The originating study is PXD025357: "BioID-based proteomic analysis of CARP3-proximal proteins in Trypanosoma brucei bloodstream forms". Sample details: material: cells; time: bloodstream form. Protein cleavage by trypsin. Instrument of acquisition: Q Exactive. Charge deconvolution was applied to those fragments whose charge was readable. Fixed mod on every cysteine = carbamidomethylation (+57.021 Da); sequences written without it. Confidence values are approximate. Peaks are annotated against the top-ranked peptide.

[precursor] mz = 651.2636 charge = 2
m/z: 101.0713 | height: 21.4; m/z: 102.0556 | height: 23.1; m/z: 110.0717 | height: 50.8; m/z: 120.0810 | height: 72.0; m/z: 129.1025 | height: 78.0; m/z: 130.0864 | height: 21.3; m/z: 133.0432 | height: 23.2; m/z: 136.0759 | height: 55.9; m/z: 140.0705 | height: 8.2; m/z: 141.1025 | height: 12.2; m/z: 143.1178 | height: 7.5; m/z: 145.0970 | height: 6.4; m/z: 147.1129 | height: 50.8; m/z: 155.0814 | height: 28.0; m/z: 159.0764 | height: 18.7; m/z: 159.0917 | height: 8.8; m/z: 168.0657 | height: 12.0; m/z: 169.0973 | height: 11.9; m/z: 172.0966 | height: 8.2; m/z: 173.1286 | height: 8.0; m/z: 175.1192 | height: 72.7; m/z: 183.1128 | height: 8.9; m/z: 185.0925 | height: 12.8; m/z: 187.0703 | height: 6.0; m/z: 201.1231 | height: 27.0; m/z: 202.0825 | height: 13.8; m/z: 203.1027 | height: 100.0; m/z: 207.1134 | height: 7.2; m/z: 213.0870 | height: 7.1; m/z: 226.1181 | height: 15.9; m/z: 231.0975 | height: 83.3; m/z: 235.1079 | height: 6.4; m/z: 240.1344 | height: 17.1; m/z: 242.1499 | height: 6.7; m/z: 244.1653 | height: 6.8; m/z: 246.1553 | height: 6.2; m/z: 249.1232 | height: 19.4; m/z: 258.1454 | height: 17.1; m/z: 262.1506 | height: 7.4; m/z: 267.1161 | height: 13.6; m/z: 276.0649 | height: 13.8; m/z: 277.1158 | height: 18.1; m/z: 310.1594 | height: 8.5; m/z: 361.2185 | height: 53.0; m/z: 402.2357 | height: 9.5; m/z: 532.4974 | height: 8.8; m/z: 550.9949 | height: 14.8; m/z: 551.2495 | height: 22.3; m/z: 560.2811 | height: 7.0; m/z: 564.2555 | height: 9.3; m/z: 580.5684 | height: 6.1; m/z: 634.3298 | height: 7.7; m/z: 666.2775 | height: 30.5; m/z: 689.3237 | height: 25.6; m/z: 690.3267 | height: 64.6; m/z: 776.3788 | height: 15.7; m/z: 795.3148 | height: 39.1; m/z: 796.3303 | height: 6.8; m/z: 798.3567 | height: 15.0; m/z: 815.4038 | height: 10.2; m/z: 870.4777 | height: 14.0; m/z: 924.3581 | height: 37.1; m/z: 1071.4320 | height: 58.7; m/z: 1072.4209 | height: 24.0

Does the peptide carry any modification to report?
Yes, record deamidation on N6.

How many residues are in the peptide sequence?
11 residues in total.

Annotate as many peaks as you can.
102.06: immonium E
120.08: immonium F
129.10: y1-H2O
130.09: y1-NH3
147.11: y1
203.10: a2
213.09: b2-H2O
231.10: b2
258.15: y2-H2O
551.25: y5
666.28: y6
795.31: y7
924.36: y8
1071.43: y9

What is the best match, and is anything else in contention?
TEFEEN(+0.98)GSMEK
Match confidence: near certain, 99%

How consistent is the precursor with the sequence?
Computed m/z 651.2637, giving -0.2 ppm error.